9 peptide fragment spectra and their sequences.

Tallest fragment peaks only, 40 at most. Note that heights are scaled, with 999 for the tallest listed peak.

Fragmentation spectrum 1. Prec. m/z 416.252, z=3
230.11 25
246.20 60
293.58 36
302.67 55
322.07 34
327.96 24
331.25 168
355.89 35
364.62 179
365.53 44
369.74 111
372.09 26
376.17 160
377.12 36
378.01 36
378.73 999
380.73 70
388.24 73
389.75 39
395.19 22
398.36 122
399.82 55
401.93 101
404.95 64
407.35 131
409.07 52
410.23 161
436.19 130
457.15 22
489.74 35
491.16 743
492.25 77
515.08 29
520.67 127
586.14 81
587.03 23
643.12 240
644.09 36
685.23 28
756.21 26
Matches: {"[TMT6plex]-NIEGIDK[TMT6plex]": "95%"}
Modifications: a TMT 6/10/11-plex tag on the N-terminus and a TMT 6/10/11-plex tag on K7
Elemental formula: C49[13C]8H97N11[15N]2O17
Calculated mass: 1245.7334 Da
Cleavages seen: 5 of 6
Residues the ladder does not order: N1-I2
Fragment matches: 376.17 [y1], 491.16 [y2], 331.25 [y4++], 457.15 [b2], 586.14 [b3], 643.12 [b4], 756.21 [b5], 378.73 [b5++], 436.19 [b6++], 369.74 [b5-H2O++], 410.23 [precursor-H2O+++], 377.12 [y1 iso1], 492.25 [y2 iso1], 587.03 [b3 iso1], 644.09 [b4 iso1]

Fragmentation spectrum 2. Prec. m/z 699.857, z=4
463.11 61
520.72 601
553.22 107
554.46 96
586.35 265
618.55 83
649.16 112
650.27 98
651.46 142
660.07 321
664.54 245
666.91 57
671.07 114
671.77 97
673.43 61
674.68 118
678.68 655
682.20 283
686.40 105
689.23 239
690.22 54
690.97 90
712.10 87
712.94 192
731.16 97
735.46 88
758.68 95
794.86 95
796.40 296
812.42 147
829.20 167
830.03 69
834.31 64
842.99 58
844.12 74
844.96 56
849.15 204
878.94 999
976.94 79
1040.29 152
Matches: {"[TMT6plex]-FNDEHIPDSPYLVPVIAPSDDAR": "90%"}
Modifications: a TMT 6/10/11-plex tag on the N-terminus
Elemental formula: C123[13C]4H191N30[15N]O40
Calculated mass: 2795.3969 Da
Cleavages seen: 5 of 22
Residues the ladder does not order: F1-L12, P14-V15, P18-R23
Fragment matches: 660.07 [y6], 731.16 [y7], 844.12 [y8], 1040.29 [y10], 520.72 [y10++], 829.20 [b12++], 878.94 [b13++], 976.94 [b15++], 463.11 [a2]

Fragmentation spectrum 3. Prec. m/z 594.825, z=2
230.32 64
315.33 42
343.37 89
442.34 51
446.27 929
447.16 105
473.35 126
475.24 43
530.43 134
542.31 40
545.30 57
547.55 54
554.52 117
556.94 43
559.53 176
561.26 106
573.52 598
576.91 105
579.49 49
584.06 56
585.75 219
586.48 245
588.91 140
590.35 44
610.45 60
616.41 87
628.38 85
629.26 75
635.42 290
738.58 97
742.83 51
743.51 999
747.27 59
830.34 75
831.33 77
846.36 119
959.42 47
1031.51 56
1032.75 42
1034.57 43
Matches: {"[TMT6plex]-IVGEDSPSR": "99%"}
Modifications: a TMT 6/10/11-plex tag on the N-terminus
Elemental formula: C47[13C]4H86N13[15N]O18
Calculated mass: 1187.6349 Da
Cleavages seen: 5 of 8
Residues the ladder does not order: G3-E4, P7-R9
Fragment matches: 446.27 [y4], 561.26 [y5], 747.27 [y7], 846.36 [y8], 343.37 [b1], 442.34 [b2], 628.38 [b4], 743.51 [b5], 830.34 [b6], 610.45 [b4-H2O], 315.33 [a1], 585.75 [precursor-H2O++], 447.16 [y4 iso1]

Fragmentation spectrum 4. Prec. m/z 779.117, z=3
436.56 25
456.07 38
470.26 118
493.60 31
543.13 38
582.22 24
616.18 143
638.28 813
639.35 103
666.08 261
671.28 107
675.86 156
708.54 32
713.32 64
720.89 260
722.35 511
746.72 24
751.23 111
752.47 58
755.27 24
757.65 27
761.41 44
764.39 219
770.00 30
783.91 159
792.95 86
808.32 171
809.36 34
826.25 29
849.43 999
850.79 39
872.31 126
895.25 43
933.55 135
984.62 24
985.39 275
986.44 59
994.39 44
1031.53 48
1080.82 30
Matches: {"[TMT6plex]-VTGQSAVLPC[Carbamidomethyl]VVSGLPAPVVR": "90%"}
Modifications: a TMT 6/10/11-plex tag on the N-terminus and carbamidomethylation on C10
Elemental formula: C101[13C]4H180N27[15N]O29S
Calculated mass: 2334.3296 Da
Cleavages seen: 9 of 20
Residues the ladder does not order: V1-V7, P9-V11, P16-A17, P18-V19, V20-R21
Fragment matches: 470.26 [y4], 638.28 [y6], 751.23 [y7], 808.32 [y8], 895.25 [y9], 994.39 [y10], 675.86 [y13++], 872.31 [b7], 985.39 [b8], 671.28 [b11++], 720.89 [b12++], 764.39 [b13++], 792.95 [b14++], 849.43 [b15++], 933.55 [b17++], 1031.53 [b19++], 783.91 [b14-H2O++], 639.35 [y6 iso1], 809.36 [y8 iso1], 986.44 [b8 iso1]

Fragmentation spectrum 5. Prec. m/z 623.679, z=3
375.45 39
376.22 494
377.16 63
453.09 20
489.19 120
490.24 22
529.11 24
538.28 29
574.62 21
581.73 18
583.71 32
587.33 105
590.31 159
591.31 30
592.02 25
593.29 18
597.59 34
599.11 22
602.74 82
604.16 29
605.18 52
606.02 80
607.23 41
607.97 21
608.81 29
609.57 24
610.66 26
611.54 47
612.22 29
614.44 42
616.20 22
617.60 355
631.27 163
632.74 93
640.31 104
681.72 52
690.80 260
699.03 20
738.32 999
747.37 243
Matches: {"[TMT6plex]-IDTSC[Carbamidomethyl]VC[Carbamidomethyl]TLTIK[TMT6plex]": "90%"}
Modifications: a TMT 6/10/11-plex tag on the N-terminus, carbamidomethylation on C5, carbamidomethylation on C7 and a TMT 6/10/11-plex tag on K12
Elemental formula: C74[13C]8H143N17[15N]2O25S2
Calculated mass: 1868.0153 Da
Cleavages seen: 4 of 11
Residues the ladder does not order: I1-S4, C5-L9
Fragment matches: 376.22 [y1], 489.19 [y2], 590.31 [y3], 612.22 [y8++], 640.31 [b9++], 690.80 [b10++], 747.37 [b11++], 631.27 [b9-H2O++], 738.32 [b11-H2O++], 617.60 [precursor-H2O+++], 377.16 [y1 iso1], 490.24 [y2 iso1], 591.31 [y3 iso1]

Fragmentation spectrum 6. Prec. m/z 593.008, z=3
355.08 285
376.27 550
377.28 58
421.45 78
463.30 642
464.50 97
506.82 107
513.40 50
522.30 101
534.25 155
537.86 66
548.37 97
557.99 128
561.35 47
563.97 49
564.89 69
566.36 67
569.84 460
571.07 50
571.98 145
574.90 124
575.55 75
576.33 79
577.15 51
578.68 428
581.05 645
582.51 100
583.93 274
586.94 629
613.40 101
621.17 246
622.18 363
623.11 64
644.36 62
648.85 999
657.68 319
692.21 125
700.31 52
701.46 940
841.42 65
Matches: {"[TMT6plex]-VAQEAIDSLSASK[TMT6plex]": "99%"}
Modifications: a TMT 6/10/11-plex tag on the N-terminus and a TMT 6/10/11-plex tag on K13
Elemental formula: C71[13C]8H135N17[15N]2O26
Calculated mass: 1776.0035 Da
Cleavages seen: 6 of 12
Residues the ladder does not order: V1-I6, D7-S8
Fragment matches: 376.27 [y1], 463.30 [y2], 534.25 [y3], 621.17 [y4], 841.42 [b6], 421.45 [b6++], 522.30 [b8++], 578.68 [b9++], 622.18 [b10++], 657.68 [b11++], 701.46 [b12++], 513.40 [b8-H2O++], 569.84 [b9-H2O++], 613.40 [b10-H2O++], 648.85 [b11-H2O++], 586.94 [precursor-H2O+++], 377.28 [y1 iso1]

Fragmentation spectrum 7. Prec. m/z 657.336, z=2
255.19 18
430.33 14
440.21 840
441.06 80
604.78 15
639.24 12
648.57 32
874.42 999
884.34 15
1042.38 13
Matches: {"[TMT6plex]-AESNQDPAPR": "90%"}
Modifications: a TMT 6/10/11-plex tag on the N-terminus
Elemental formula: C51[13C]4H89N16[15N]O20
Calculated mass: 1312.6574 Da
Cleavages seen: 2 of 9
Residues the ladder does not order: A1-D6, P7-A8, P9-R10
Fragment matches: 440.21 [y4], 874.42 [b6], 1042.38 [b8], 648.57 [precursor-H2O++], 441.06 [y4 iso1]

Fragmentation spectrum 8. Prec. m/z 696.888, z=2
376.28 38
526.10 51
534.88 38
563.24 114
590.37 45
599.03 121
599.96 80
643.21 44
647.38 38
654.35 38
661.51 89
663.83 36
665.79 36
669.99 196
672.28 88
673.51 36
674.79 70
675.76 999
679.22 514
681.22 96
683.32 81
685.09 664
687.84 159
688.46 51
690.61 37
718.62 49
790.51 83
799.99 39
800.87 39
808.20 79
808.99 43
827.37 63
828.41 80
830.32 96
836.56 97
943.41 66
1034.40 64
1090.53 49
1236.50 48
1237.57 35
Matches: {"[TMT6plex]-ETLQEIFQR": "90%"}
Modifications: a TMT 6/10/11-plex tag on the N-terminus
Elemental formula: C59[13C]4H102N15[15N]O19
Calculated mass: 1391.7612 Da
Cleavages seen: 4 of 8
Residues the ladder does not order: T2-E5, Q8-R9
Fragment matches: 563.24 [y4], 1034.40 [y8], 830.32 [b5], 943.41 [b6], 1090.53 [b7], 683.32 [b4-H2O], 687.84 [precursor-H2O++]

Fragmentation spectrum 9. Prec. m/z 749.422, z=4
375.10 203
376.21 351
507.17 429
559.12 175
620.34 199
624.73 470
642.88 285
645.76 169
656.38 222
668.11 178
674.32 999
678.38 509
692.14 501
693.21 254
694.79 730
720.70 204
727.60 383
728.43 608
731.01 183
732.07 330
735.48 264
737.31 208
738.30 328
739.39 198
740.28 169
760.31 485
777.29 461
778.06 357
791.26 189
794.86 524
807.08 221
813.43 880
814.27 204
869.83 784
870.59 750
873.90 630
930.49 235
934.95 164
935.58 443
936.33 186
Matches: {"[TMT6plex]-NFDSLESLISAIQGDIEEAK[TMT6plex]K[TMT6plex]": "90%"}
Modifications: a TMT 6/10/11-plex tag on the N-terminus, a TMT 6/10/11-plex tag on K20 and a TMT 6/10/11-plex tag on K21
Elemental formula: C124[13C]12H223N28[15N]3O43
Calculated mass: 2993.6530 Da
Cleavages seen: 7 of 20
Residues the ladder does not order: N1-E6, S7-L8, S10-A11, Q13-G14, D15-K20
Fragment matches: 376.21 [y1], 645.76 [y7++], 794.86 [y10++], 873.90 [y12++], 930.49 [y13++], 935.58 [b6], 760.31 [b12++]

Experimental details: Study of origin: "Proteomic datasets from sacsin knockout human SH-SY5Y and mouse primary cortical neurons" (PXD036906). Derived from Mus musculus. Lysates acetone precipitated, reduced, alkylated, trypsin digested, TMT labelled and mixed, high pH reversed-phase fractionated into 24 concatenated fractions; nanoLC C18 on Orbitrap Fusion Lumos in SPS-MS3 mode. Digestion protease: trypsin. Fragmentation method: CID. Fragments were measured at unit resolution, so match them within 0.5 m/z.